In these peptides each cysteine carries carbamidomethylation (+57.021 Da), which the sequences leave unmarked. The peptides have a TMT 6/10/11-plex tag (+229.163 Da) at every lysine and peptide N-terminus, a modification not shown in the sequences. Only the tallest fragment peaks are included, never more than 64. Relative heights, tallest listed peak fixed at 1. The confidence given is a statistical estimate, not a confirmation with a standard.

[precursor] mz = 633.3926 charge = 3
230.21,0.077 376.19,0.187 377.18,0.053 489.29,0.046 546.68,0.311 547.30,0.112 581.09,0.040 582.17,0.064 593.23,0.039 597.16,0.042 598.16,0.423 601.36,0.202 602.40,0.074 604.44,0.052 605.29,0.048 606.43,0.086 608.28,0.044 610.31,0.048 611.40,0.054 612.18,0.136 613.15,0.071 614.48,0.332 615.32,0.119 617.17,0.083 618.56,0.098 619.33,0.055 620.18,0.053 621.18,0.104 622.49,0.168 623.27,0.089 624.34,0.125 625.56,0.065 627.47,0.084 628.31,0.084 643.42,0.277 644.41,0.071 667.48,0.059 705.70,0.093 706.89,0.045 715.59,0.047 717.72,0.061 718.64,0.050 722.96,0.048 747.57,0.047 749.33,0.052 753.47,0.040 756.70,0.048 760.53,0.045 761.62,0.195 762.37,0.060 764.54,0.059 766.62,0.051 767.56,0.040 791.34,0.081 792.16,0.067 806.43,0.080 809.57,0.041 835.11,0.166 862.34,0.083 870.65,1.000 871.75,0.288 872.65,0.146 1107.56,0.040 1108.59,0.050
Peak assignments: 376.19 = y1 +K | 489.29 = y2 +I | 643.42 = y4 +PG | 806.43 = y5 +Y | 667.48 = y8(2+) +GLK | 761.62 = y10(2+) +ST | 622.49 = b4 | 628.31 = b7(2+) +LKY | 705.70 = b9(2+) +PG | 604.44 = b4-H2O | 546.68 = y3 or b6(2+) | 627.47 = precursor-H2O(3+) | 644.41 = y4 isotope
Assignment: FSTGLKYPGIK
How sure: very strong, 99%
Elemental formula: C82[13C]12H151N16[15N]3O21
Calculated mass: 1897.1646 Da
Matched intensity: 24%
Protein match: Serum paraoxonase/arylesterase 1 (Pon1, P55159)
Protein positions: 65-75
Organism: Rattus norvegicus
Observed mass: 1897.156 Da
Stretches of unproven order: S2-T3, L5-K6, P8-G9

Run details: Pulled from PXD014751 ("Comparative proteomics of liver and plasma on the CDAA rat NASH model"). Derived from Rattus norvegicus. Sample details: strain: Han Wistar (RjHan:WI); time: 12 weeks on diet; diet: CDAA and CSAA animals mixed in one TMT plex. Digestion of the proteins employed trypsin. Which instrument and fragmentation? Orbitrap Fusion Lumos and CID. MS2 resolution: low (0.5 m/z tolerance).